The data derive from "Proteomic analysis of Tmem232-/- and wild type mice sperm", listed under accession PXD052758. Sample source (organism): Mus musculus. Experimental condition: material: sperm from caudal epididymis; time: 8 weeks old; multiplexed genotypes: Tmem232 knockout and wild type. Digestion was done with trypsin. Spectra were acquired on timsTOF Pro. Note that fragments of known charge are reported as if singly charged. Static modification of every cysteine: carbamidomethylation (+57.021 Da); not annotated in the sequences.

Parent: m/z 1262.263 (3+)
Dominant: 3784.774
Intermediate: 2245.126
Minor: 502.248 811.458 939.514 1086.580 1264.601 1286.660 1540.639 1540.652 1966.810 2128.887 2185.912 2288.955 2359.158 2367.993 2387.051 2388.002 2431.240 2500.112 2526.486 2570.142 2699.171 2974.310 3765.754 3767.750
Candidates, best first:
- YEATLEKCCAEANPPACYGTVLAEFQPLVEEPK (prob. 90%)
Protein match: Albumin (Alb, P07724)
Location: 377-409
Taxon: Mus musculus
Precursor neutral mass: 3783.767 Da
Order taken from the database: Y1-A12, P14-Y18, T20-L22, P27-V29, E30-K33
Peak identities:
prec	3784.774
y20	2245.126
y7	811.458
b23	2570.142
y21	2359.158
y11	1286.660
b13	1540.639
b26	2974.310
b21-H2O	2367.993
y8	939.514
y4	502.248
y9	1086.580
b24	2699.171
b18	2128.887
b19	2185.912